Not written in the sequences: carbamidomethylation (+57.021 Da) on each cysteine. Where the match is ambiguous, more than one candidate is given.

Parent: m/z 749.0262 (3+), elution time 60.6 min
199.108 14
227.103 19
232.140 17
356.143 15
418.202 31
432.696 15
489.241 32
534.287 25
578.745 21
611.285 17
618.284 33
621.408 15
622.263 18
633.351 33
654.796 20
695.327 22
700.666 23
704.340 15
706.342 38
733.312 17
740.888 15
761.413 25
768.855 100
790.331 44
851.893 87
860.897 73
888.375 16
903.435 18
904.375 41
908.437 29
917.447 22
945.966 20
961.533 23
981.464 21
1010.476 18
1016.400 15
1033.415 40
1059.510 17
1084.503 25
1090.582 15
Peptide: GAPEELSGHNYESLQVTSAQK
Reliability: highly likely
PTMs: none
Molecular formula: C95H149N27O36
Monoisotopic mass: 2244.0659 Da
Error: -4.0 ppm
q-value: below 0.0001
From protein: Delta(3,5)-Delta(2,4)-dienoyl-CoA isomerase, mitochondrial (Ech1, A0A8C2QK02)
Measured neutral mass: 2244.057 Da
Peaks accounted for:
  706.342 y_19³⁺
  633.351 y_6
  534.287 y_5
  761.413 y_7
  961.533 y_9
  945.966 y_17²⁺
  1010.476 y_18²⁺
  1090.582 y_10
Looks chimeric with: FPDREENPVHSVEPSIQENGDEAGEGR [z=4] - y_2 232.140, y_4 418.202, y_5 489.241, y_6 618.284, y_7 733.312, y_8 790.331, y_9 904.375, y_10 1033.415, b_9 1084.503

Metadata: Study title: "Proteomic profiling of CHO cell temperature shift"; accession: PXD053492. This one is from Cricetulus griseus. Peptides were produced with trypsin as the protease. Tandem mass spectra were obtained on Orbitrap Eclipse by means of HCD fragmentation.